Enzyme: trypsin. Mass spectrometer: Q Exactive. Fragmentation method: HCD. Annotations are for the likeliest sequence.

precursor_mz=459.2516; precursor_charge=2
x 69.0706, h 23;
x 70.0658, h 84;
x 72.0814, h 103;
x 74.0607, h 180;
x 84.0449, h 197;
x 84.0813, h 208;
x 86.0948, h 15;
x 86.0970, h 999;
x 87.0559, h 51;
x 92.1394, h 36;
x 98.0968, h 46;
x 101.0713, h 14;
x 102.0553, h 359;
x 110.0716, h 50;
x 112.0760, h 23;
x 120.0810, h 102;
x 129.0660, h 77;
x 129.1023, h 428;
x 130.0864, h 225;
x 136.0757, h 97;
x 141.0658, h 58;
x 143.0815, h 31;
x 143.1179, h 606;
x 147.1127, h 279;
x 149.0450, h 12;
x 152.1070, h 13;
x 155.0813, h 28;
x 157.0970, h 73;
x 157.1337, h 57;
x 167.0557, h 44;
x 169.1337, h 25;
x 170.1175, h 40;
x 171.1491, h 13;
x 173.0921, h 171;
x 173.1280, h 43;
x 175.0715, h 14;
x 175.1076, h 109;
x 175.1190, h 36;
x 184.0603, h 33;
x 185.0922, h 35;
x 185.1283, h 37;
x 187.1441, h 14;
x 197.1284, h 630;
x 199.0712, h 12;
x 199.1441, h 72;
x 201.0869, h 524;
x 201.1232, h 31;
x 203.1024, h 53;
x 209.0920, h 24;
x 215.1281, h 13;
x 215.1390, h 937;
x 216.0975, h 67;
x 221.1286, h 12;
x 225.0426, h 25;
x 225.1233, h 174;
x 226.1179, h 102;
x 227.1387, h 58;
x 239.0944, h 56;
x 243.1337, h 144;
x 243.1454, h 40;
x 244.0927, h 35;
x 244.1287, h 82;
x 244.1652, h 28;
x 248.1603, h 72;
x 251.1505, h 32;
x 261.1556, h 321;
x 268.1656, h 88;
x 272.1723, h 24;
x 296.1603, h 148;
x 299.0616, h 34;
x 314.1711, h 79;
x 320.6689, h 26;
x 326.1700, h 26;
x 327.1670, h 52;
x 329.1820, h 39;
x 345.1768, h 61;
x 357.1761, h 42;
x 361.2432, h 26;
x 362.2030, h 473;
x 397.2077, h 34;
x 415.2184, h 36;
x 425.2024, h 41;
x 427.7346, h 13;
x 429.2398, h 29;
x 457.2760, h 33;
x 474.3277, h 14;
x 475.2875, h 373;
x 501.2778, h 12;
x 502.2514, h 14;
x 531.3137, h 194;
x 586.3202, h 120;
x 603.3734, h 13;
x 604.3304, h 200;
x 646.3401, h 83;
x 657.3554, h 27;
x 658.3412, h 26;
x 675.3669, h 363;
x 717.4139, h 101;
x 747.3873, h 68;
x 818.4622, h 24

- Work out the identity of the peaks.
  Imm-T = 74.06 | Imm-E-H2O = 84.04 | Imm-K-NH3 = 84.08 | Imm-L/I = 86.10 | Imm-N = 87.06 | a1 = 102.06 | y1-H2O = 129.10 | y1-NH3 = 130.09 | y1 = 147.11 | a2 = 173.09 | b2 = 201.09 | b3-H2O = 296.16 | b3 = 314.17 | internal NTI = 329.18 | internal IEN = 357.18 | y3 = 361.24 | b4-H2O = 425.20 | y4-H2O = 457.28 | y4 = 475.29 | y5-H2O = 586.32 | y5 = 604.33 | y6 = 717.41

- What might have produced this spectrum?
  EAIENTIK (confidence 0.99)

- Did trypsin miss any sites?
  There are none.